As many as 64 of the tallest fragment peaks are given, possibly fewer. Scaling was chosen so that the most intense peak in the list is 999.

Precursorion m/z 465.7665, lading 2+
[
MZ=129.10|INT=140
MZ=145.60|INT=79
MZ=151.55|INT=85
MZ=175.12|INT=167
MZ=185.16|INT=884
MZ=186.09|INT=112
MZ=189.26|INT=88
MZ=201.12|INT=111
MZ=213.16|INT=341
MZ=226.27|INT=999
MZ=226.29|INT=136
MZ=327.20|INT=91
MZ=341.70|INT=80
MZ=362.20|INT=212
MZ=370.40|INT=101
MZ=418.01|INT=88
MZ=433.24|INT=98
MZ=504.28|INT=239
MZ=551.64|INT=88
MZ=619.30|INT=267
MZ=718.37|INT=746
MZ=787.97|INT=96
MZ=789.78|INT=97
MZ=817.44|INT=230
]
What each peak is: 362.20: y3 +SQK, 433.24: y4 +A, 504.28: y5 +A, 619.30: y6 +D, 718.37: y7 +V, 817.44: y8 +V, 213.16: b2 +IV, 129.10: y1-18, 185.16: a2
Top candidate: IVVDAASQK
Probability correct: 99%
Molecular formula: C40H71N11O14
Theoretical neutral mass: 929.5182 Da
Precursor error: +0.3 ppm
Share of listed intensity explained: 57%
Backbone bonds with an ion: 6 of 8
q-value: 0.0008
Protein: glutathione-disulfide reductase (CHLRE_09g396252v5, A0A2K3DEK4)
Protein's organism: Chlamydomonas reinhardtii
Measured neutral mass: 929.518 Da
Order taken from the database: S7-K9

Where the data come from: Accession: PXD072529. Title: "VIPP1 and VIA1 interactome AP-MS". The study's record names Synechocystis sp. PCC 6803 and Chlamydomonas reinhardtii. Proteolysis: trypsin. Dissociation method: HCD.